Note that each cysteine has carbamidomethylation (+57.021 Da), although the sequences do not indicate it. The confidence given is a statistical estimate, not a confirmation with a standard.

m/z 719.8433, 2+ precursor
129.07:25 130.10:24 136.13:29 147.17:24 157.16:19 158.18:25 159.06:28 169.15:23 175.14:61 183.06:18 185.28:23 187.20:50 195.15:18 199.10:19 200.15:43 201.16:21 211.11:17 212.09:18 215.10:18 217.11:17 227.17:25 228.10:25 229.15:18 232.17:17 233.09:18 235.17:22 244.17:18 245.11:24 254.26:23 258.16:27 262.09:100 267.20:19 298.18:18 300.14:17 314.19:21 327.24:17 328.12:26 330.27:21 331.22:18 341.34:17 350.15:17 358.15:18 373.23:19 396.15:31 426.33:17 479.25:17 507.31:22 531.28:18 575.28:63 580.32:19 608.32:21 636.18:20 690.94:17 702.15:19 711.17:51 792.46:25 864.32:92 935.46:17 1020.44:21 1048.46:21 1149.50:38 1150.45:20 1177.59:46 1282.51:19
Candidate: NLQEEIDALESR with a sodium ion in place of a proton (+21.982 Da) (unlocalised)
Confidence: 0.90
Source protein: Prefoldin subunit 4 (PFDN4, Q9NQP4)
Location: 93-104
Species: Homo sapiens
Neutral mass: 1437.672 Da
What each peak is: 157.16 [y1-H2O], 175.14 [y1], 200.15 [a2], 211.11 [b2-NH3], 228.10 [b2], 245.11 [y2-NH3], 262.09 [y2], 328.12 [a3], 479.25 [a4], 507.31 [b4], 575.28 [y5], 608.32 [a5], 636.18 [b5], 711.17 [precursor-H2O^2], 864.32 [b7], 935.46 [b8], 1020.44 [a9], 1048.46 [b9], 1149.50 [a10], 1177.59 [b10]

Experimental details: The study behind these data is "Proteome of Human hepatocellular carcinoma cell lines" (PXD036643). The sample material stems from Homo sapiens. Sample conditions: run type: fraction series; strain: HCCLM3; material: cultured cells; health: hepatocellular carcinoma; medium: DMEM with 10% fetal bovine serum; extract: whole-cell lysate tryptic peptides, high-pH reversed-phase fractionated; fraction: 1. Proteins were cut into peptides with trypsin. Fragmentation by HCD; spectra measured on Q Exactive HF. Low-resolution MS/MS; allow 0.5 m/z on fragment masses.